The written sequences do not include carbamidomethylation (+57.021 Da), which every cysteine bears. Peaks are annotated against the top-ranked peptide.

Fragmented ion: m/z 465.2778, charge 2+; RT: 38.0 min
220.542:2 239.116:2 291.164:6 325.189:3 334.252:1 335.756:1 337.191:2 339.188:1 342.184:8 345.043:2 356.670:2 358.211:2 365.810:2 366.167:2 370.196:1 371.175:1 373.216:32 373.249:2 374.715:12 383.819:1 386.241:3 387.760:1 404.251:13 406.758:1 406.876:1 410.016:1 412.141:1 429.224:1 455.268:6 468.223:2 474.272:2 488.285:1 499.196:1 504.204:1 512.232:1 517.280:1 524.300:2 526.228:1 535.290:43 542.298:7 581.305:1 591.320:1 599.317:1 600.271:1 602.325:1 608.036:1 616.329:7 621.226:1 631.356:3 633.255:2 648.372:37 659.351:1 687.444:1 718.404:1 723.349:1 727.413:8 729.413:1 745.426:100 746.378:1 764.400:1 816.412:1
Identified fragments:
291.164  y3 +SGK
404.251  y4 +L
535.290  y5 +M
648.372  y6 +L
745.426  y7 +P
373.216  y7²⁺
386.241  y4-H2O
517.280  y5-H2O
727.413  y7-H2O
342.184  int(PLM)
455.268  int(LPLM)
542.298  int(PLMLS)
599.317  int(PLMLSG)
Candidates, best first:
#1 ALPLMLSGK: confident
Modifications: none; Molecular formula: C42H76N10O11S; Calculated mass: 928.5416 Da; Matched intensity: 75%; Cleavages seen: 5 of 8; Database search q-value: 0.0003; Protein: Sphingosine kinase/diacylglycerol kinase-related protein (CCNA_01218, A0A0H3C600); Organism: Caulobacter vibrioides; Observed mass: 928.541 Da

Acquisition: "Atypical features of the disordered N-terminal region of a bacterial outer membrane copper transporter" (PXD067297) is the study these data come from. Sample species: Caulobacter vibrioides NA1000. Sample details: strain: NA1000; medium: PYE. For digestion, trypsin was used. Measurements were performed with timsTOF Pro as the instrument.